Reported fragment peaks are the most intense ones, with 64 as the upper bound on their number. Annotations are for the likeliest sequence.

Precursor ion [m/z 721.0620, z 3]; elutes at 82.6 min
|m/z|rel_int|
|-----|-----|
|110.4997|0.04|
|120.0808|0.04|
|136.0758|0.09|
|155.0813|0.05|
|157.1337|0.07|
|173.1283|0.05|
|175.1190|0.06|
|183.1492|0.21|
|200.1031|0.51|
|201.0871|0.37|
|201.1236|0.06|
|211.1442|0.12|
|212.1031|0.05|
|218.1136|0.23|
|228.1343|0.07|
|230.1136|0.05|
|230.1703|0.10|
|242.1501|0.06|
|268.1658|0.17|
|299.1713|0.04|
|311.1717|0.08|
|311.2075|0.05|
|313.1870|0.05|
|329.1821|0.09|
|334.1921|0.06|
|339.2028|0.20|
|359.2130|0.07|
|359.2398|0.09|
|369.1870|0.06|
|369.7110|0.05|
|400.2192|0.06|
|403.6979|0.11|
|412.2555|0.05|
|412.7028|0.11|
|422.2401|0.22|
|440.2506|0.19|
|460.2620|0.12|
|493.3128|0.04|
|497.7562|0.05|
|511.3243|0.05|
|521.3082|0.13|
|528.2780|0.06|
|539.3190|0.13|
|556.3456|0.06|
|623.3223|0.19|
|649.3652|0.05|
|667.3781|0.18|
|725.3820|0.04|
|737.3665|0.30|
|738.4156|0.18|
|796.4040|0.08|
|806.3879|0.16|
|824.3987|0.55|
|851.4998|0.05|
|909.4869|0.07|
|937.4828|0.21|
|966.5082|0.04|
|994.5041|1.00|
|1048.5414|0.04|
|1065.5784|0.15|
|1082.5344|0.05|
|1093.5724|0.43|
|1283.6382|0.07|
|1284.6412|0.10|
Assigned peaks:
| m/z | ion |
|---|---|
| 994.5041 | b7 |
| 824.3987 | b5 |
| 200.1031 | y2-H2O |
| 1093.5724 | b8 |
| 201.0871 | y2-NH3 |
| 737.3665 | b4 |
| 218.1136 | y2 |
| 183.1492 | internal PI-CO |
| 937.4828 | b6 |
| 339.2028 | internal PIGA |
| 440.2506 | internal PIGAT |
| 623.3223 | b3 |
| 268.1658 | internal PIG |
| 806.3879 | b5-H2O |
| 1065.5784 | a8 |
| 539.3190 | internal PIGATV |
| 460.2620 | b2 |
| 211.1442 | internal PI |
| 230.1703 | cleaved tag |
| 329.1821 | internal TVQ |
| 136.0758 | imm Y |
| 796.4040 | a5 |
| 311.1717 | internal TVQ-H2O |
| 359.2130 | b1 |
| 909.4869 | a6 |
| 228.1343 | internal VQ |
| 400.2192 | internal ATVQ |
| 242.1501 | internal IQ |
| 201.1236 | internal SL |
| 313.1870 | y3-H2O |
| 230.1136 | internal GAT |
| 173.1283 | internal SL-CO |
| 412.2555 | internal VQAI |
| 212.1031 | internal GAT-H2O |
| 299.1713 | internal VQA |
| 966.5082 | a7 |
Candidate: [TMT6plex]-ETYNSLGVPIGATVQAIQA [0.99]
Formula: C93[13C]4H158N23[15N]O31
Explained intensity: 75%
Neutral mass: 2160.164 Da
Termini: one end was not made by the enzyme
Residues the ladder does not order: P9-I17, Q18-A19

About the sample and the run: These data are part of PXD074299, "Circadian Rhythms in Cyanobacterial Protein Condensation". Derived from Synechococcus elongatus PCC 7942 = FACHB-805. Sample details: strain: PCC 7942; time: dawn; extract: insoluble pellet fraction. Digestion was done with trypsin. Fragmentation by HCD; spectra measured on Orbitrap Fusion Lumos.